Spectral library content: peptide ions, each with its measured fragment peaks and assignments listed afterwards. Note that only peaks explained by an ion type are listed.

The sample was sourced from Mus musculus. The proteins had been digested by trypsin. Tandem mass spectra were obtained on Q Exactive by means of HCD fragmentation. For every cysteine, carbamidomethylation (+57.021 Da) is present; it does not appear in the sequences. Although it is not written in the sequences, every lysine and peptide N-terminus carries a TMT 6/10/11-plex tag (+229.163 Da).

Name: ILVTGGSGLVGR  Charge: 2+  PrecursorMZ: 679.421
    '112.09': 5 [R-NH3 immonium]
    '158.09': 7 [y1-NH3]
    '175.12': 17 [y1]
    '215.11': 5 [y2-NH3]
    '230.17': 100 [cleaved tag]
    '314.18': 4 [y3-NH3]
    '315.26': 21 [a1]
    '343.25': 28 [b1]
    '456.34': 22 [b2]
    '555.41': 10 [b3]
    '656.45': 6 [b4]
    '702.39': 9 [y8]
    '803.44': 16 [y9]
    '902.51': 13 [y10]
    '914.55': 13 [b8]
    '1015.59': 27 [y11]
    '1027.64': 7 [b9]
Estimated confidence: 99%